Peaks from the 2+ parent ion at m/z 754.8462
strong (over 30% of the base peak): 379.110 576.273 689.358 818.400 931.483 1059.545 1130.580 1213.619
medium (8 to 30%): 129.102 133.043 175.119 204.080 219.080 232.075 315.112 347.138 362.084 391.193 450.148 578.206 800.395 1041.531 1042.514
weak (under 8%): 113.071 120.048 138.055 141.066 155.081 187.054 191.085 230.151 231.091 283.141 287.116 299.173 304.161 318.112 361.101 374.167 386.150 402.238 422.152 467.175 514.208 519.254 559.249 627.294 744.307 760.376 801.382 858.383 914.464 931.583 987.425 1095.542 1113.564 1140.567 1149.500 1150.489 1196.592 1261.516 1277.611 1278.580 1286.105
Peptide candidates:
1. C[Carbamidomethyl]AM[Oxidation]AQIEIGQSER (0.99)
Modifications: carbamidomethylation on C1 and oxidation on M3
Formula: C59H101N19O23S2
Bond coverage: 11 of 12
Precursor neutral mass: 1507.678 Da
Peak labels: 133.043 [a1]; 175.119 [y1]; 191.085 [AM[Oxidation]-CO internal]; 204.080 [a2]; 219.080 [AM[Oxidation] internal]; 232.075 [b2]; 299.173 [IGQ internal]; 304.161 [y2]; 315.112 [b3-CH4SO]; 347.138 [M[Oxidation]AQ internal]; 361.101 [b3-H2O]; 374.167 [y3-NH3]; 379.110 [b3]; 386.150 [b4-CH4SO]; 391.193 [y3]; 422.152 [a4]; 450.148 [b4]; 514.208 [b5-CH4SO]; 519.254 [y4]; 559.249 [y5-NH3]; 576.273 [y5]; 578.206 [b5]; 627.294 [b6-CH4SO]; 689.358 [y6]; 800.395 [y7-H2O]; 818.400 [y7]; 914.464 [y8-NH3]; 931.483 [y8]; 1041.531 [y9-H2O]; 1042.514 [y9-NH3]; 1059.545 [y9]; 1130.580 [y10]; 1213.619 [y11-CH4SO]; 1277.611 [y11]

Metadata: Taxonomy: Schistosoma mansoni. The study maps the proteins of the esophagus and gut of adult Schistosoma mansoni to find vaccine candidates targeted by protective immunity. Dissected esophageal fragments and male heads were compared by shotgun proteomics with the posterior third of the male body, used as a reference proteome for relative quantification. Conditions of this sample: material: esophageal fragment; time: adult, 45 days after mouse infection. enzyme=trypsin.